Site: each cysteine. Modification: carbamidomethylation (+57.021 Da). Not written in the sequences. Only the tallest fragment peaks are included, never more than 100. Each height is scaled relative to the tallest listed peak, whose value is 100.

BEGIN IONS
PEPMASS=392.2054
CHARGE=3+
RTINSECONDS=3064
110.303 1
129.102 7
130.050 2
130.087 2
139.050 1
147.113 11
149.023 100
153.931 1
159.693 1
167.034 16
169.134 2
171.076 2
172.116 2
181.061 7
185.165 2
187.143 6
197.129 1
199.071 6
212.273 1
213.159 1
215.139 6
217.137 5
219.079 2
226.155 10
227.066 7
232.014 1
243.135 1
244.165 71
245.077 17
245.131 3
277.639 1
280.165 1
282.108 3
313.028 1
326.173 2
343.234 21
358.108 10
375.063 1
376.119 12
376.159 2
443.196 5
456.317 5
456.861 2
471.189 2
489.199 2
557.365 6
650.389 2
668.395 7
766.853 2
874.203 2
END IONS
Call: EDMLETLVPK
ID confidence: 99%
Runners-up: nothing close
Theoretical neutral mass: 1173.5951 Da
Precursor mass error: -0.6 ppm
Explained intensity: 57%
Bond coverage: 8 of 9
Protein match: G-patch domain and KOW motifs-containing protein (GPKOW, Q92917)
Observed mass: 1173.594 Da
Order not fixed by the main ion series: E1-D2
Annotation: 129.102 y1-H2O, 130.087 y1-NH3, 147.113 y1, 169.134 int. VP-CO, 185.165 int. LV-CO, 187.143 int. TL-CO, 197.129 int. VP, 213.159 int. LV, 215.139 int. TL, 217.137 int. ML-CO, 226.155 y2-H2O, 227.066 b2-H2O, 243.135 int. LE, 244.165 y2, 245.077 b2, 245.131 int. ML, 343.234 y3, 358.108 b3-H2O, 376.119 b3, 456.317 y4, 471.189 b4-H2O, 489.199 b4, 557.365 y5, 668.395 y6-H2O

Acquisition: Sample species: Homo sapiens. Digestion: trypsin. Fragmentation type: HCD.